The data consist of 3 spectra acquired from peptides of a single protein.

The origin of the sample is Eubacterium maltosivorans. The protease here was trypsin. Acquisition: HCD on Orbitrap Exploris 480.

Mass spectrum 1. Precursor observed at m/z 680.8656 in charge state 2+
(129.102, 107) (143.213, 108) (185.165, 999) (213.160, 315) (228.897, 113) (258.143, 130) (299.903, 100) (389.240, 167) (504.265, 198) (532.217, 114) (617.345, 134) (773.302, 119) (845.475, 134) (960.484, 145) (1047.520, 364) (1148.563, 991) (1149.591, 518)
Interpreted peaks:
  129.102 y1-H2O+
  185.165 a2+
  213.160 b2+
  258.143 y2-H2O+
  389.240 y3+
  504.265 y4+
  617.345 y5+
  845.475 y7+
  960.484 y8+
  1047.520 y9+
  1148.563 y10+
Top candidate: VITSDEVLDLEK
Chance of being right: 99%

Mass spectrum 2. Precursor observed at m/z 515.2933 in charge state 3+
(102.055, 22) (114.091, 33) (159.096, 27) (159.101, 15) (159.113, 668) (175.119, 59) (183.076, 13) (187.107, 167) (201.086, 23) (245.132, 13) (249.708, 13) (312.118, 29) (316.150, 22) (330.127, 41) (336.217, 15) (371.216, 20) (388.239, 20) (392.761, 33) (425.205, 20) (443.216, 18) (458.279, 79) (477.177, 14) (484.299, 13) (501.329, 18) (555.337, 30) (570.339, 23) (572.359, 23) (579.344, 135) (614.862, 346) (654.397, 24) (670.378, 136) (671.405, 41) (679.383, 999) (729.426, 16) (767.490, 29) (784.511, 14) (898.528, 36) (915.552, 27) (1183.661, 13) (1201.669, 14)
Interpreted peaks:
  102.055 imm(E)
  159.113 a2+
  175.119 y1+
  183.076 EA-H2O internal
  187.107 b2+
  201.086 EA internal
  245.132 IM internal
  312.118 EAE-H2O internal
  316.150 b3+
  330.127 EAE internal
  336.217 y6++
  371.216 y3-NH3+
  388.239 y3+
  392.761 y7++
  443.216 EAEI internal
  458.279 y8++
  484.299 y4-NH3+
  501.329 y4+
  555.337 y5-NH3+
  570.339 y10-H2O++
  572.359 y5+
  579.344 y10++
  614.862 y11++
  654.397 y6-NH3+
  670.378 y12-H2O++
  679.383 y12++
  767.490 y7-NH3+
  784.511 y7+
  898.528 y8-NH3+
  915.552 y8+
Top candidate: SVEAEIMLVAIGRR
Chance of being right: 99%

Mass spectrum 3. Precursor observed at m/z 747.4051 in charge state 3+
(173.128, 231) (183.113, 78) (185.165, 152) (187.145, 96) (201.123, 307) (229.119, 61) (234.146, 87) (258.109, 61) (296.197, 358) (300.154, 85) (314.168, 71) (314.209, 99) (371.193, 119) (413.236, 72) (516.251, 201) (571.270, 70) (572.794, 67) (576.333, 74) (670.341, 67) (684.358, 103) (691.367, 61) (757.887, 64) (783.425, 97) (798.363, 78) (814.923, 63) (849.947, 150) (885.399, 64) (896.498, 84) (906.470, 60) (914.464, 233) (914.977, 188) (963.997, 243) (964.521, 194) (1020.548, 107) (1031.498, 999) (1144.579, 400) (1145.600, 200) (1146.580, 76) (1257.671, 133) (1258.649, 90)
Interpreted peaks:
  173.128 a2+
  183.113 b2-H2O+
  201.123 b2+
  229.119 VE internal
  234.146 y2+
  258.109 EQ internal
  296.197 b3-H2O+
  300.154 VEA internal
  314.168 EAL internal
  314.209 b3+
  371.193 LEQ internal
  413.236 IVEA internal
  516.251 y9++
  572.794 y10++
  576.333 y5+
  684.358 y12-H2O++
  691.367 y6+
  757.887 y13++
  849.947 y15++
  914.464 y16++
  963.997 y17++
  1020.548 y18++
  1031.498 y9+
  1144.579 y10+
  1257.671 y11+
Top candidate: VTIVEALEQILPNEDKDVSK
Chance of being right: 99%

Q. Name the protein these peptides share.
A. Dihydrolipoyl dehydrogenase (lpdA, A0A4P9CBA1).

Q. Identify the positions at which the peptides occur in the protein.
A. VITSDEVLDLEK (157-168), VTIVEALEQILPNEDKDVSK (196-215), SVEAEIMLVAIGRR (253-266).

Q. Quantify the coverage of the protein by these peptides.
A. A total of 46 of 457 residues (10%).